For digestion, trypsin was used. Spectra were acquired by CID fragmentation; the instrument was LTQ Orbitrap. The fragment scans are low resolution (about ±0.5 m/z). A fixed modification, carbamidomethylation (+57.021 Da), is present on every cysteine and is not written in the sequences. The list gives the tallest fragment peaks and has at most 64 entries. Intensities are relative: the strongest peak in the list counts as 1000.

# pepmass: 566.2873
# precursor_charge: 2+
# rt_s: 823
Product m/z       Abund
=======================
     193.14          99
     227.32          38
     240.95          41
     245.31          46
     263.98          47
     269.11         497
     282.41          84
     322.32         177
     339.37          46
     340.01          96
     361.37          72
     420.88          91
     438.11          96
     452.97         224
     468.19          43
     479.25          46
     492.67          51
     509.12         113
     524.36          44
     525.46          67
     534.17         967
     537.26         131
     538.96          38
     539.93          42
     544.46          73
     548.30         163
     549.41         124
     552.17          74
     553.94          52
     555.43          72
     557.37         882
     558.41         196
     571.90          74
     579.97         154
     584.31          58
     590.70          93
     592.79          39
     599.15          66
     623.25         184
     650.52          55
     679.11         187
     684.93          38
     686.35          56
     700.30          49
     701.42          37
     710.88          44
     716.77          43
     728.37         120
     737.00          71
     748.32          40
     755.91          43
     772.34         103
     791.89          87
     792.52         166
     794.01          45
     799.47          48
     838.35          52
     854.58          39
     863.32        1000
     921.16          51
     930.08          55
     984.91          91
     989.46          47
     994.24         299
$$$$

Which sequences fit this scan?
1. HMALVANTM[Oxidation]K - 0.99

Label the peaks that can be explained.
863.32 y8; 534.17 b5-H2O; 557.37 p-H2O^2; 269.11 b2; 994.24 y9; 452.97 b4; 679.11 y6; 623.25 b6; 792.52 y7; 579.97 y5; 509.12 y4; 340.01 b3; 552.17 b5; 838.35 b8; 240.95 a2

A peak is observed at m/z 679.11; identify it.
m/z 679.11 corresponds to y6, i.e. the last 6 residues (VANTMK), charge 1+.